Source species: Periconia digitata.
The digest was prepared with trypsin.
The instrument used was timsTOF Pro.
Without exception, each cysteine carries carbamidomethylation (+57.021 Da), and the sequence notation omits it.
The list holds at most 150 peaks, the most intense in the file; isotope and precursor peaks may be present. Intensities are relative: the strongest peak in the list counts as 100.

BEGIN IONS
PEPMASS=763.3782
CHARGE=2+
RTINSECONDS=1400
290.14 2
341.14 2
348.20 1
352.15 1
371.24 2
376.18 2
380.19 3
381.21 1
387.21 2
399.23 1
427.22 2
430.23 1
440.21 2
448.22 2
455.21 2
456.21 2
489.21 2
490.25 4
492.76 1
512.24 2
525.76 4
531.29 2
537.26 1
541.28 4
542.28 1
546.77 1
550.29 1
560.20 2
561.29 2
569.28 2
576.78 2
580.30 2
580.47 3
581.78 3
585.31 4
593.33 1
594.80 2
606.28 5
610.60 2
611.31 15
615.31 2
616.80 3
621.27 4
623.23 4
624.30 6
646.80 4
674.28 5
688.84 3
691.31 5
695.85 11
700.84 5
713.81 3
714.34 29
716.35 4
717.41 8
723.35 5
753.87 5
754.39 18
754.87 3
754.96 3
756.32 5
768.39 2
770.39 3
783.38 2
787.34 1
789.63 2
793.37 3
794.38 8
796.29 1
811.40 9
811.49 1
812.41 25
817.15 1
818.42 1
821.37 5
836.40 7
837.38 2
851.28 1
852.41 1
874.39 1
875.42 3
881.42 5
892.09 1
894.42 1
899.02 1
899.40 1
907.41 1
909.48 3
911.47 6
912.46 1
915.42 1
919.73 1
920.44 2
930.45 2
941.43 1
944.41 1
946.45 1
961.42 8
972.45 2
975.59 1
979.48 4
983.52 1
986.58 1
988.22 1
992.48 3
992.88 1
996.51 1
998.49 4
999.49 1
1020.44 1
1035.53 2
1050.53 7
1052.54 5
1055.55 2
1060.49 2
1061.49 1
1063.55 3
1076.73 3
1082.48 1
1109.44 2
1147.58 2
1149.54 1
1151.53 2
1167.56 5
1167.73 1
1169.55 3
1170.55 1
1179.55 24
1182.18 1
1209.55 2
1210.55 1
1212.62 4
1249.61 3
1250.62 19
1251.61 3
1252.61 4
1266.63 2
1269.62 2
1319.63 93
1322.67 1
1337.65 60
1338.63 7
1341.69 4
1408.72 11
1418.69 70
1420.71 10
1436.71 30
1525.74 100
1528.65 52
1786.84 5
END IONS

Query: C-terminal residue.
Alanine (A).

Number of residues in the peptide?
It contains 15 residues.

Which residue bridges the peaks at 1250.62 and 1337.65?
The gap comes to 87.03. The residue that fits is serine (S), residue mass 87.03.

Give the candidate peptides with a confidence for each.
MKVPEEPPAAEASVA, 99%

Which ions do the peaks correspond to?
490.25  b9^2
525.76  b10^2
537.26  int(PPAAEA)
581.78  b11-NH3^2
585.31  b5
616.80  b12-H2O^2
688.84  y14-H2O^2
714.34  b6
754.39  precursor-H2O^2
794.38  b7-NH3
811.40  b7
812.41  y9
979.48  b9
1050.53  b10
1149.54  y12-H2O
1167.56  y12
1179.55  b11
1250.62  b12
1266.63  y13
1319.63  b13-H2O
1337.65  b13
1408.72  a14
1418.69  b14-H2O
1436.71  b14

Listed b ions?
b5, b6, b7, b9, b10, b11, b12, b13 and b14.

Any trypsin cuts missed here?
The enzyme failed to cut after K2, giving a count of 1.

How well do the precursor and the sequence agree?
Against the calculated m/z of 763.3820, the error is -4.9 ppm.